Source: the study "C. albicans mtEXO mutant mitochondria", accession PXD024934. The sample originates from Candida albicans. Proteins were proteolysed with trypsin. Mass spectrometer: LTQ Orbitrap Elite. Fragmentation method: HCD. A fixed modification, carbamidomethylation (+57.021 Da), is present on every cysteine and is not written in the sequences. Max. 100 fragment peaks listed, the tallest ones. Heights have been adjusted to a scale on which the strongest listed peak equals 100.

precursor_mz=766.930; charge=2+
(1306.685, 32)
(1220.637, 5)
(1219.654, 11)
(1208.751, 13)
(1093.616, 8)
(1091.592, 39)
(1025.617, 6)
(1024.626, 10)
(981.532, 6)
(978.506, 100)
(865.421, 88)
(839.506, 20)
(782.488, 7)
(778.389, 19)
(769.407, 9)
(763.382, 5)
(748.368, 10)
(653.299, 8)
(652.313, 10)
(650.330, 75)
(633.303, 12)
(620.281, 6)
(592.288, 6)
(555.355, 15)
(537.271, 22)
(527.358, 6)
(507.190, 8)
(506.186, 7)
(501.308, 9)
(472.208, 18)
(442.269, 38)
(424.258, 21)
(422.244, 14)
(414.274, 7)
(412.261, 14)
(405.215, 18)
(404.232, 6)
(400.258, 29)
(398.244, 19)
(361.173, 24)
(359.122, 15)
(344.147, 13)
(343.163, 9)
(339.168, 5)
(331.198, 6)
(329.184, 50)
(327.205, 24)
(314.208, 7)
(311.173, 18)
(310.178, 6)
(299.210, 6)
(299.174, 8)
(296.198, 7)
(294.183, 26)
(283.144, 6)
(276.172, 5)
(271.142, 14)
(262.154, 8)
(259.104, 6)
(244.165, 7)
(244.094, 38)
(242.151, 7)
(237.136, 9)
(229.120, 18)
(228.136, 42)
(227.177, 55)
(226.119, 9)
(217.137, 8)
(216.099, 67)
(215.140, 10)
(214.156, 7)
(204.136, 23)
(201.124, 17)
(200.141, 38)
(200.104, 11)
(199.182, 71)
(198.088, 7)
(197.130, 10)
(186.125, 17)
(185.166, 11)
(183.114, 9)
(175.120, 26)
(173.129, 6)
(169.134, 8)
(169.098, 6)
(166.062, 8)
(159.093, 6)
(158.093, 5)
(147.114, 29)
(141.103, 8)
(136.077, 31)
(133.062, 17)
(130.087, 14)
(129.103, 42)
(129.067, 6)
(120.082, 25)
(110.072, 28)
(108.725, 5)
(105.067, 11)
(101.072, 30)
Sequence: ILSQIISQPQYSR
Confidence: near certain
PTMs: none
Share of listed intensity explained: 42%
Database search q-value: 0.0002
Protein's organism: Candida albicans
Observed mass: 1531.845 Da
Fragment annotation: {"101.072": "imm(Q)", "136.077": "imm(Y)", "158.093": "y1-NH3", "175.120": "y1", "199.182": "a2", "227.177": "b2", "262.154": "y2", "296.198": "b3-H2O", "311.173": "LSQ-H2O internal", "314.208": "b3", "329.184": "LSQ internal", "414.274": "a4", "424.258": "b4-H2O", "442.269": "b4", "527.358": "a5", "555.355": "b5", "633.303": "y5-NH3", "650.330": "y5", "778.389": "y6", "865.421": "y7", "978.506": "y8", "1091.592": "y9", "1219.654": "y10", "1306.685": "y11"}